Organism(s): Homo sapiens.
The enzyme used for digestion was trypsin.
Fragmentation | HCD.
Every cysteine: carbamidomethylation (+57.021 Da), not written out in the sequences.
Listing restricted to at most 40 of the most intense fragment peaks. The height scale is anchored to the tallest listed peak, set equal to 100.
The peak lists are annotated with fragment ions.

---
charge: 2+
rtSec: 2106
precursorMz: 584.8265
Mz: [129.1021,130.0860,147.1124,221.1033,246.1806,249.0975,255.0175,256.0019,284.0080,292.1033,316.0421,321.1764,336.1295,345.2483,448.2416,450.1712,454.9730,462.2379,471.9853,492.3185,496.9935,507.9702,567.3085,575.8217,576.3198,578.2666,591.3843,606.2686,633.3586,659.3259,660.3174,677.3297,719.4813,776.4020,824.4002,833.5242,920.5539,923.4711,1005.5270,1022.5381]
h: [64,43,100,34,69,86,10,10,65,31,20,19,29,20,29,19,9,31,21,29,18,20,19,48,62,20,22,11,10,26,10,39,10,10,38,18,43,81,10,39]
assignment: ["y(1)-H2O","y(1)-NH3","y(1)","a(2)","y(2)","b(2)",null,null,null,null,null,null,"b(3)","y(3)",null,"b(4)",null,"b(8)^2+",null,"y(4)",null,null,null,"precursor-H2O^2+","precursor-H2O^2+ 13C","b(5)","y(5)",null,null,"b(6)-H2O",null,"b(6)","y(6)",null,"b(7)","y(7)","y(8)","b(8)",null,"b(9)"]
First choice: (pyro)-QHSNKVFVVK (near certain)
Modifications: cyclisation to pyroglutamate on the N-terminus; Formula: C54H85N15O14; Precursor error: -1.4 ppm; Share of listed intensity explained: 75%; Bond coverage: 8 of 9; Taxon: Homo sapiens; Order not fixed by the main ion series: Q1-H2